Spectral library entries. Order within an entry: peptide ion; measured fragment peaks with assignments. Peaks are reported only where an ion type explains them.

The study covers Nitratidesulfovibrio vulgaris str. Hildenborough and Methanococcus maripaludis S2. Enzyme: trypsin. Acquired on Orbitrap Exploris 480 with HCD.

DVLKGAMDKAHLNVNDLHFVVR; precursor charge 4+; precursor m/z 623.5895
110.071	57	immonium H
175.119	18	y1
187.108	52	a2
215.103	52	b2
242.187	22	internal-LK
251.150	16	internal-HL
329.196	72	y5++
373.256	25	y3
385.738	59	y6++
488.270	21	y12+++
520.326	91	y4
541.790	22	y19++++
542.044	19	y19++++ isotope
554.651	16	y14+++
570.062	23	y20++++
570.315	22	y20++++ isotope
606.830	14	y10++
619.334	29	parent-NH3++++
619.580	16	parent-NH3++++ isotope
640.344	12	b12++
657.385	47	y5
663.369	29	y11++
679.358	100	y18+++
722.056	64	y19+++
731.902	19	y12++
759.751	26	y20+++
767.427	15	y13++
861.439	58	b16++
917.978	23	b17++
999.538	21	y8
1018.530	20	y18++
1212.654	14	y10
Confidence in the match: near certain

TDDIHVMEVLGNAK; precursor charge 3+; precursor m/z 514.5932
102.055	19	immonium E
104.053	20	immonium M
110.072	56	immonium H
129.102	100	y1-H2O
147.113	32	y1
189.087	33	a2
217.083	29	b2
218.150	17	y2
237.135	18	internal-HV
366.178	39	internal-DIH
389.215	91	y4
465.246	19	internal-DIHV
481.203	38	internal-DDIH
502.300	91	y5
549.294	84	y10++
582.252	30	b5
601.369	46	y6
605.835	19	y11++
663.346	41	y12++
720.863	64	y13++
730.411	44	y7
861.452	96	y8
941.399	31	b8
960.520	62	y9
Confidence in the match: near certain

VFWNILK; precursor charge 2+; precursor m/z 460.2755
120.081	70	immonium F
129.102	6	y1-H2O
130.087	4	y1-NH3
147.113	9	y1
159.092	12	immonium W
200.141	3	internal-NI-CO
219.150	70	a2
228.135	3	internal-NI
247.144	11	b2
260.197	12	y2
301.130	34	internal-WN
306.162	4	internal-FW-CO
328.692	3	y5-NH3++
334.156	7	internal-FW
341.219	3	internal-NIL
373.282	13	y3
410.744	5	y6++
414.214	27	internal-WNI
448.199	20	internal-FWN
487.325	21	y4
527.297	4	internal-WNIL
561.281	10	internal-FWNI
656.379	5	y5-NH3
673.404	100	y5
820.473	55	y6
Confidence in the match: near certain

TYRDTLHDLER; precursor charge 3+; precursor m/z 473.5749
110.072	100	immonium H
175.120	40	y1
335.171	54	y5++
417.247	35	y3
501.738	17	b8++
532.275	85	y4
536.251	14	b4
609.304	13	a5
637.297	28	b5
669.335	33	y5
722.384	28	a6
733.358	13	b6-NH3
750.382	51	b6
Confidence in the match: near certain

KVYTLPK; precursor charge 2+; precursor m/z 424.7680
101.108	8	a1
129.103	100	y1-H2O
130.086	6	y1-NH3
147.113	20	y1
211.144	9	b2-NH3
226.156	21	y2-H2O
228.171	5	b2
244.167	96	y2
346.177	9	internal-VYT-H2O
357.251	14	y3
364.187	11	internal-VYT
416.255	45	parent-NH3++
458.300	9	y4
475.257	7	b4-NH3
492.278	6	b4
577.375	12	a5
587.362	9	b5-H2O
588.343	10	b5-NH3
603.346	5	y5-H2O
605.371	21	b5
621.363	75	y5
720.432	58	y6
Confidence in the match: near certain

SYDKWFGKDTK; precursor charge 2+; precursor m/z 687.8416
129.103	100	y1-H2O
130.087	11	y1-NH3
147.113	24	y1
223.109	78	a2
230.151	12	y2-H2O
244.130	47	internal-DK
248.162	89	y2
251.104	21	b2
363.189	19	y3
366.131	20	b3
494.227	15	b4
505.280	22	y8++
548.307	40	y5
562.793	30	y9++
644.327	10	y10++
652.312	11	a5
662.296	12	b5-H2O
678.837	36	parent-H2O++
680.307	31	b5
695.375	70	y6
827.377	18	b6
863.444	12	y7-H2O
881.456	97	y7
1009.550	23	y8
1109.509	18	b9-H2O
1124.578	38	y9
1127.520	43	b9
Confidence in the match: near certain